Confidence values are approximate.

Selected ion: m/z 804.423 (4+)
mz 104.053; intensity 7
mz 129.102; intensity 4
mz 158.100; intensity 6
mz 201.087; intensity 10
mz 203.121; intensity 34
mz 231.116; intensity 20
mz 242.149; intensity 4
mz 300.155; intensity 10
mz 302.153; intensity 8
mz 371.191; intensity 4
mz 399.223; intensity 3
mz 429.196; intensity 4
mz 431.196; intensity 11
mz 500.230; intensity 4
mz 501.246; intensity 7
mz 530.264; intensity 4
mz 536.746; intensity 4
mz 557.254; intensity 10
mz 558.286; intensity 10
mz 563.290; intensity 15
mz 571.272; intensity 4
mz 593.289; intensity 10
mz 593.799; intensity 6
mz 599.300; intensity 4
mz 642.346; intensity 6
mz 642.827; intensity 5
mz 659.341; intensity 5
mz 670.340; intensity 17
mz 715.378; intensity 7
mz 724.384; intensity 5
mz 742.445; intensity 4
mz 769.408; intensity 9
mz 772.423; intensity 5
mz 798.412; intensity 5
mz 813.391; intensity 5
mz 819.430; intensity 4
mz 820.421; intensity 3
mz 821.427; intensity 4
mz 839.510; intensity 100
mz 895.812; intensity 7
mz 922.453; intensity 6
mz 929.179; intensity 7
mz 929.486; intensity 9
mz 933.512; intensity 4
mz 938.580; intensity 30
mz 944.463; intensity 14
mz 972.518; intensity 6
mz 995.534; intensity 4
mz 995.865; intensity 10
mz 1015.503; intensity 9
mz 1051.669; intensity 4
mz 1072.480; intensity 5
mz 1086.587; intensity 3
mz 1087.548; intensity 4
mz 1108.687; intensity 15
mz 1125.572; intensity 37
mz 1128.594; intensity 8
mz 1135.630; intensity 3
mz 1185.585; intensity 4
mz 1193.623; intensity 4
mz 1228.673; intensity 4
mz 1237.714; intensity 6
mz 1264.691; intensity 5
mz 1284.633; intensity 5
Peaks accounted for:
- 1125.572: y11
- 203.121: a2
- 231.116: b2
- 563.290: y11^2+
- 431.196: b4
- 995.865: y29^3+ isotope
- 300.155: VAE internal
- 929.486: b18-H2O^2+
- 302.153: b3
- 895.812: y26^3+
- 104.053: imm(M)
- 798.412: y8
- 371.191: EAVA internal
- 995.534: y29^3+
- 129.102: y1-H2O
- 242.149: AVA internal
- 530.264: b5
- 399.223: VAEV internal
- 1135.630: y21^2+
Candidate sequences:
- MVAEVSAAADVLRPHITNTIPVMHEAVASGK - probable, 90%
Modified residues: none | Chemical formula: C139H232N40O43S2 | Calculated monoisotopic mass: 3213.6638 Da | Share of listed intensity explained: 34%
Another precursor seems to contribute: THYVPSQMQLVIAGDITPEQGK (3+), giving b4 501.246, y5 558.286, y7 772.423, b7 813.391, y9 944.463, y10 1015.503, y11 1128.594, b11 1284.633

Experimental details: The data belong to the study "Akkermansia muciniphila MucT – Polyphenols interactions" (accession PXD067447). Sample from Akkermansia muciniphila ATCC BAA-835. Sample conditions: strain: MucT (ATCC BAA-835); material: cells; medium: basal medium; treatment: vehicle control; time: 12 h. Protease: trypsin. How were the spectra acquired? On Orbitrap Exploris 480, using HCD.